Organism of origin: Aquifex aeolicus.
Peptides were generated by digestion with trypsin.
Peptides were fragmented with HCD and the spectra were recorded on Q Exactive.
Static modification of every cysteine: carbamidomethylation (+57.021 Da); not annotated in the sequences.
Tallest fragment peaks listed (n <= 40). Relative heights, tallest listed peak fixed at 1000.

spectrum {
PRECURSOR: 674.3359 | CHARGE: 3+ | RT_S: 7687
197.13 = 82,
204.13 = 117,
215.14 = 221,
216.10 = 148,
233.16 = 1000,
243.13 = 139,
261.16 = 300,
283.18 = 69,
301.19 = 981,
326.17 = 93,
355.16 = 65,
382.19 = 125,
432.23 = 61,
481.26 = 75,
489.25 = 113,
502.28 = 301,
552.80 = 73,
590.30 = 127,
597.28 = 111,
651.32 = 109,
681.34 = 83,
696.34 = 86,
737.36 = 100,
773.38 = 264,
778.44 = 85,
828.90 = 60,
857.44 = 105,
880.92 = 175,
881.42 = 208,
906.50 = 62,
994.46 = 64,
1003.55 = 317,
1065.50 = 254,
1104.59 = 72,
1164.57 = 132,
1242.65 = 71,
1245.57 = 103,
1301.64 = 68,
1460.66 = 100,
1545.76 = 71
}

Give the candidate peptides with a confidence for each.
FLSQPFHVAEQFTGMPGK
How sure: secure

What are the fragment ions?
204.13 y2; 216.10 internal SQ; 233.16 a2; 261.16 b2; 283.18 y3-H2O; 301.19 y3; 382.19 internal PFH; 432.23 y4; 481.26 internal PFHV; 489.25 y5; 590.30 y6; 651.32 y12^2; 737.36 y7; 773.38 y14^2; 828.90 y15-NH3^2; 880.92 y16^2; 881.42 y16^2 iso1; 994.46 y9; 1065.50 y10; 1164.57 y11; 1301.64 y12; 1545.76 y14
Probably co-isolated: ELTPQELELFK (2+, m/z 673.86): 243.13 b2; 778.44 y6; 906.50 y7; 1003.55 y8; 1104.59 y9